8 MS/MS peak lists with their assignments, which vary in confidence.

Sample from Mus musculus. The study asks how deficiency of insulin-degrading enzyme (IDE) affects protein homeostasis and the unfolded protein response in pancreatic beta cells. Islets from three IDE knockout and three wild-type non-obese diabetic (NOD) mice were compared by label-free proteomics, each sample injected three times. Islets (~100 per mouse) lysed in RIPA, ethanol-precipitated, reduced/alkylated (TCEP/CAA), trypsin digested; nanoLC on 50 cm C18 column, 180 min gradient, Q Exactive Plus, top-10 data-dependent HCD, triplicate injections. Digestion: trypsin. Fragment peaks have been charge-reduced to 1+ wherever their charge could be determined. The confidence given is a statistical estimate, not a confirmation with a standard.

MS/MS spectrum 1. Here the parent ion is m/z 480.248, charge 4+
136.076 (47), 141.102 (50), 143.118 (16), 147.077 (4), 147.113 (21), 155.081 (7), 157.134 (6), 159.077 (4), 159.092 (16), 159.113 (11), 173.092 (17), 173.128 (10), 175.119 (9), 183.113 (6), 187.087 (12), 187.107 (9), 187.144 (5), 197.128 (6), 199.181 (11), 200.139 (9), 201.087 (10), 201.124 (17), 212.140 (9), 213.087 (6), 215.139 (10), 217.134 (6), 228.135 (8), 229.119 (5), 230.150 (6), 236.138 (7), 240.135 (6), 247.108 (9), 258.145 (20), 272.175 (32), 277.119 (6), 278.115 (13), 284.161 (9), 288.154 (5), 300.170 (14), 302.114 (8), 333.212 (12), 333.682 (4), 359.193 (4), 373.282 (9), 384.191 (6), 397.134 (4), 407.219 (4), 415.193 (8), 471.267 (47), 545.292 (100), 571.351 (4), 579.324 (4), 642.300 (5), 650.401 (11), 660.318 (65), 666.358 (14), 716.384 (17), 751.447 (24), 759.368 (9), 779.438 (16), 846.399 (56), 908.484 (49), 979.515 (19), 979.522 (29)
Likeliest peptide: ISVGSDADLVIWDPDSVK with an M+2 precursor (0.90)
Modified residues: none
Calculated mass: 1914.9575 Da
Share of listed intensity explained: 31%
Species: Mus musculus
Explained peaks: y1 147.113; immonium W 159.092; a2 173.128; b2-H2O 183.113; b2 201.124; y3 333.212; y7-NH3 2+ 415.193; y5 545.292; y6 660.318; y7 846.399

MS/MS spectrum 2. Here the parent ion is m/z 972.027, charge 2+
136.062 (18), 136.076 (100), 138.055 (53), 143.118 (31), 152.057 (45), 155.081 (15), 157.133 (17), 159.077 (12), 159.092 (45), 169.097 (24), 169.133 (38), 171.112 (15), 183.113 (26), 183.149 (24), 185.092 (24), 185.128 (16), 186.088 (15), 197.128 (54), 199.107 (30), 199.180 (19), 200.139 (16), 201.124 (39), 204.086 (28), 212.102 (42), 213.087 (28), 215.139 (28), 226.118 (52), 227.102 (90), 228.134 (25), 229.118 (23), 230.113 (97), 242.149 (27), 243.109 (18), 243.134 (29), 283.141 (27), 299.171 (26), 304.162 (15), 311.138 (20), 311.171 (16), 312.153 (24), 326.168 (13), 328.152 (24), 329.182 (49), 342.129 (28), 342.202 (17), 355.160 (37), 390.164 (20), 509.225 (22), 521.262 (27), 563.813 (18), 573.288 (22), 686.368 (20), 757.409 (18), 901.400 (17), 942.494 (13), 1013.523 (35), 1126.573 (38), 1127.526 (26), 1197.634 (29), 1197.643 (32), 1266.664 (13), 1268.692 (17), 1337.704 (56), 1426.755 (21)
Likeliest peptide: SKLEDIANAALAASAVTQVA (0.90)
Modified residues: none
Calculated mass: 1942.0371 Da
Share of listed intensity explained: 17%
Species: Mus musculus
Explained peaks: y2-H2O 171.112; b2-NH3 199.107; y3-H2O 299.171; b11 2+ 563.813; b5 573.288; b6 686.368; b7 757.409; b9 942.494; b10 1013.523; b12 1197.643; b13 1268.692; b14-H2O 1337.704; b15 1426.755

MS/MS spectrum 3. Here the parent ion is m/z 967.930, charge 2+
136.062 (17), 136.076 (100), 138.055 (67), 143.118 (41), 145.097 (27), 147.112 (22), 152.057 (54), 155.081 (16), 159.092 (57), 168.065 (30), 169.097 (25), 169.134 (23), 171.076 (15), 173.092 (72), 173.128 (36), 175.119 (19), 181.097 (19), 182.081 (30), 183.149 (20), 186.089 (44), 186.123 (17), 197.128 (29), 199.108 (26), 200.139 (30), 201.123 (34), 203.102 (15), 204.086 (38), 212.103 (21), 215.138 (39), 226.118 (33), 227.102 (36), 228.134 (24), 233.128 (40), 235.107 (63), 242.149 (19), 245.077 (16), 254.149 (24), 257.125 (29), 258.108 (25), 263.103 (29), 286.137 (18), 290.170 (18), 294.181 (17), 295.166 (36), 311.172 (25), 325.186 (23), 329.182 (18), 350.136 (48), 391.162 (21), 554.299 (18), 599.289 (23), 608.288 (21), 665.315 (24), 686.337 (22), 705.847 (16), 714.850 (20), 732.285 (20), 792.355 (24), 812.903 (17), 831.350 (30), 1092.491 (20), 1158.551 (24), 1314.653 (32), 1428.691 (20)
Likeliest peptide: DFQEETVKDYEAGQLY (0.70)
Explained peaks: immonium Y 136.076; y1 182.081; a2 235.107; b2 263.103; y2 295.166; b3 391.162; b6-H2O 732.285; b7-H2O 831.350; b9 1092.491

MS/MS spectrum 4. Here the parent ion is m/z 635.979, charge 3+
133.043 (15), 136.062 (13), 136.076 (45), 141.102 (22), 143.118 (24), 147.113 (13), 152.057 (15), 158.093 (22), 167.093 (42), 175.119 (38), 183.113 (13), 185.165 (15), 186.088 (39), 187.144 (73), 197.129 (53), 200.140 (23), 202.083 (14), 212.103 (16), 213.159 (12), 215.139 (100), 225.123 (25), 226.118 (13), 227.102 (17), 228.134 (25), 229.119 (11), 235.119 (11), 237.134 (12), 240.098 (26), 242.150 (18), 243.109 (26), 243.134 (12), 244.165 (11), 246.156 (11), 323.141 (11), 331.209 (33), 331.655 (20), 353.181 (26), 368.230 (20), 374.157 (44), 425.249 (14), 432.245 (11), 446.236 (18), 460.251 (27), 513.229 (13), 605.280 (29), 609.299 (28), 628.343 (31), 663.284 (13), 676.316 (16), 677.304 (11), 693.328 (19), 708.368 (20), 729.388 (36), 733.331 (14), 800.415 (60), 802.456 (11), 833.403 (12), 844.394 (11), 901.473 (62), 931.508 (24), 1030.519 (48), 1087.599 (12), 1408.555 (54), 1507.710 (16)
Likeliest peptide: TLSPHYNHTFVYN[+0.9840]GVR (0.90)
Modified residues: deamidation on N13
Calculated mass: 1904.9169 Da
Share of listed intensity explained: 28%
Species: Mus musculus
Explained peaks: immonium Y 136.076; y1-NH3 158.093; y1 175.119; a2 187.144; b2-H2O 197.129; b2 215.139; y3 331.209; y4 446.236; y5 609.299; y6 708.368; y12 1507.710

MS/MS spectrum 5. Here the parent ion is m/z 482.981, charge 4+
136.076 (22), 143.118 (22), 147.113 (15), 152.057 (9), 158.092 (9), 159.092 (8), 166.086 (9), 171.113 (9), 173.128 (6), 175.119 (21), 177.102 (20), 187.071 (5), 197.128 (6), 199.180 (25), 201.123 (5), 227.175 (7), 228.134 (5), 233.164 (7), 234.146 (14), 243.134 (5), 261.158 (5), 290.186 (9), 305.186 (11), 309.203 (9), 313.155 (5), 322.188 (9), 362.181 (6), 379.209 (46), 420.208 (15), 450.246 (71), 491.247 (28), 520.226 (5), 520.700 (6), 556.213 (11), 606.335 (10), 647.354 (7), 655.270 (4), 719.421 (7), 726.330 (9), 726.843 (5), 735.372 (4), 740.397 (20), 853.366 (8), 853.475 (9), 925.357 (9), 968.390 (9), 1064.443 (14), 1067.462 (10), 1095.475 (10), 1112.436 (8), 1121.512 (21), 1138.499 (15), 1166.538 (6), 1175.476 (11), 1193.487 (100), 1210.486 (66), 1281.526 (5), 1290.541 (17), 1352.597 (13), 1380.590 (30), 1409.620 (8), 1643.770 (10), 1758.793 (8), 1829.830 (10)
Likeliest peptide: VADYMNHLIDIGVAGFR with a calcium ion in place of two protons (+37.947 Da); the site is not settled (0.90)
Explained peaks: immonium Y 136.076; a2 143.118; y1-NH3 158.092; b2 171.113; y1 175.119; internal GVA 228.134; y2 322.188; y3-NH3 362.181; y3 379.209; y4 450.246; y6 606.335; y7 719.421; b10 1210.486; a12 1352.597; b12 1380.590; y14 1643.770; y15 1758.793; y16 1829.830

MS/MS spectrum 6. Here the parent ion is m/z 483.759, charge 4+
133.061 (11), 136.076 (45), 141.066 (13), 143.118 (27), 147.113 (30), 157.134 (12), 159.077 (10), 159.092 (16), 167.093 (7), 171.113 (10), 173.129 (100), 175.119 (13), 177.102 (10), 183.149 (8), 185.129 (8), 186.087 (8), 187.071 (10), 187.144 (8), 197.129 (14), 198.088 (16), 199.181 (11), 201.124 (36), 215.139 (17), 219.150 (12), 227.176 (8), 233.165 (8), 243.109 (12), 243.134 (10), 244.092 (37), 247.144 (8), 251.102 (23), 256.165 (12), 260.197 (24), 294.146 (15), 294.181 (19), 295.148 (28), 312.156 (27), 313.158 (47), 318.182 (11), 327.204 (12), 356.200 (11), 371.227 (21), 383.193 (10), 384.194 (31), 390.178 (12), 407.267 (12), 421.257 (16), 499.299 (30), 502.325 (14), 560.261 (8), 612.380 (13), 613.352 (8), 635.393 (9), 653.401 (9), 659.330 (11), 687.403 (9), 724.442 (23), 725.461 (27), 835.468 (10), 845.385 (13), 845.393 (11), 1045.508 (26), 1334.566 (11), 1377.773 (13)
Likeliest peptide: SLGEVGHHIDLSGQLELK (0.90)
Modified residues: none
Calculated mass: 1931.0112 Da
Share of listed intensity explained: 24%
Species: Mus musculus
Explained peaks: y1 147.113; a2 173.129; b2 201.124; y2 260.197; y3-H2O 371.227; y4 502.325; y5-NH3 613.352; y6 687.403; b10 1045.508

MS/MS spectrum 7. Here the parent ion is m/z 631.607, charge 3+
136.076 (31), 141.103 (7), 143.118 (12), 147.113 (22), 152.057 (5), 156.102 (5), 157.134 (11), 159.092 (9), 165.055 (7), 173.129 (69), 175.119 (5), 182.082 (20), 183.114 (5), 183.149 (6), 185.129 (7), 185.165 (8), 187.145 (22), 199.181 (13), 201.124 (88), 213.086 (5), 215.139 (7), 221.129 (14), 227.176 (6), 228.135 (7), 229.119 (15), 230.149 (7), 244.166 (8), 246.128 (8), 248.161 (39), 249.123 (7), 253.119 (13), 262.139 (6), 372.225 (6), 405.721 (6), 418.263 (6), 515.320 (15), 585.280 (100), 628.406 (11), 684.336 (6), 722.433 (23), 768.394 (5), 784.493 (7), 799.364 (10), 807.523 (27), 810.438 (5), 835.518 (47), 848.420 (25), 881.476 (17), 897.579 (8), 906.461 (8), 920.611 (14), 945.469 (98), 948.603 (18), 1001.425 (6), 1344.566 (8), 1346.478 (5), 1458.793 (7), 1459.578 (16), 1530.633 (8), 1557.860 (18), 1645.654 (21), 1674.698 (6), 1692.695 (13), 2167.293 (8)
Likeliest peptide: SIVDLYTGNVEDDADTK, carrying a calcium ion in place of two protons (+37.947 Da) at an undetermined site (0.40)
Explained peaks: immonium Y 136.076; y1 147.113; a2 173.129; b2-H2O 183.114; b2 201.124; y2-H2O 230.149; y2 248.161; b9 1001.425; b12 1344.566; b14 1530.633; b15 1645.654; y15-H2O 1674.698; y15 1692.695

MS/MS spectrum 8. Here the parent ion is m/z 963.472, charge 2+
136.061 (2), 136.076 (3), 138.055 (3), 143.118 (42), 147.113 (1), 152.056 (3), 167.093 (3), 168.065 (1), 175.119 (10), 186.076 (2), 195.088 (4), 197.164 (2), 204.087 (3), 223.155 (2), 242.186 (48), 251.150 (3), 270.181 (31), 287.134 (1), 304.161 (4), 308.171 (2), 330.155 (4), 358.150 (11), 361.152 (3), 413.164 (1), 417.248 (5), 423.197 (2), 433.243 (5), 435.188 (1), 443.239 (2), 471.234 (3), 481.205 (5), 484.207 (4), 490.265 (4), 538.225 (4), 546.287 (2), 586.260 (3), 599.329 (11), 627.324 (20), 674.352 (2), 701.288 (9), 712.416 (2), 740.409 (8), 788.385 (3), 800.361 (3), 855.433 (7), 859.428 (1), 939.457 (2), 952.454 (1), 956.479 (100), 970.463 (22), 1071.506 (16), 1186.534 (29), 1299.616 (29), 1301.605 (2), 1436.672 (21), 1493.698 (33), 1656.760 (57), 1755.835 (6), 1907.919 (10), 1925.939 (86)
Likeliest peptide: [+57.0215]-IVYGHLDDPANQEIER (0.85)
Modified residues: carbamidomethylation on the N-terminus
Calculated mass: 1924.9279 Da
Share of listed intensity explained: 91%
Species: Mus musculus
Explained peaks: immonium Y 136.076; a1 143.118; internal GH-CO 167.093; y1 175.119; internal GH 195.088; internal HL-CO 223.155; a2 242.186; internal HL 251.150; b2 270.181; y2-NH3 287.134; y2 304.161; internal GHL 308.171; internal YGH 358.150; y3 417.248; internal GHLD 423.197; b3 433.243; internal YGHL 471.234; internal HLDD 481.205; b4 490.265; y4 546.287; a5 599.329; b5 627.324; y5 674.352; a6 712.416; b6 740.409; y6 788.385; b7 855.433; y7 859.428; y8-NH3 939.457; b8-H2O 952.454; y8 956.479; b8 970.463; y9 1071.506; y10 1186.534; y11 1299.616; y12 1436.672; y13 1493.698; y14 1656.760; y15 1755.835; precursor 1925.939